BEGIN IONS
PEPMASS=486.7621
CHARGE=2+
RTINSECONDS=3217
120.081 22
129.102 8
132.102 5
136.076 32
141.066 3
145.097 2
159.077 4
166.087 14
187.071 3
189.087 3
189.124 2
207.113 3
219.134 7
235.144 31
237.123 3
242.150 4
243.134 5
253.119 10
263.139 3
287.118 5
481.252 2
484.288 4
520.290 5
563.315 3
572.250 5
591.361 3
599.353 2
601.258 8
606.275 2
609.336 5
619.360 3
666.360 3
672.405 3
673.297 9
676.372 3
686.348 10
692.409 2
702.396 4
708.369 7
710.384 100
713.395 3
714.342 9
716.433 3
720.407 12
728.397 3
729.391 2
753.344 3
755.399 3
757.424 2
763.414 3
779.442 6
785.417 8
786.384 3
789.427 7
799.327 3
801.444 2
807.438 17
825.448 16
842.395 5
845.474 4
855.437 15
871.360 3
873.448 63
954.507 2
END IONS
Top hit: VYTRVTSF
Posterior probability: 99%
PTMs: none | Chemical formula: C45H69N11O13 | Calculated monoisotopic mass: 971.5076 Da | Backbone bonds with an ion: 7 of 7 | From protein: Transmembrane protease serine 3 (TMPRSS3, P57727) | Residues the ladder does not order: none
Matched peaks:
y_6+: 710.384
y_7+: 873.448
immonium Y: 136.076
a_2+: 235.144
immonium F: 120.081
b_7+: 807.438
y_7-H2O+: 855.437
y_1+: 166.087
b_6+: 720.407
y_2+: 253.119
b_7-H2O+: 789.427
a_7+: 779.442
y_5+: 609.336
b_4+: 520.290
b_6-H2O+: 702.396
b_5+: 619.360
internal TS: 189.087
b_2+: 263.139
a_5+: 591.361
a_6+: 692.409

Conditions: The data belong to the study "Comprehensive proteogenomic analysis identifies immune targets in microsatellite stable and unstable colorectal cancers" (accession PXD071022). Organism of origin: Homo sapiens. The workflow contained no protease digestion step. The instrument used was Orbitrap Ascend.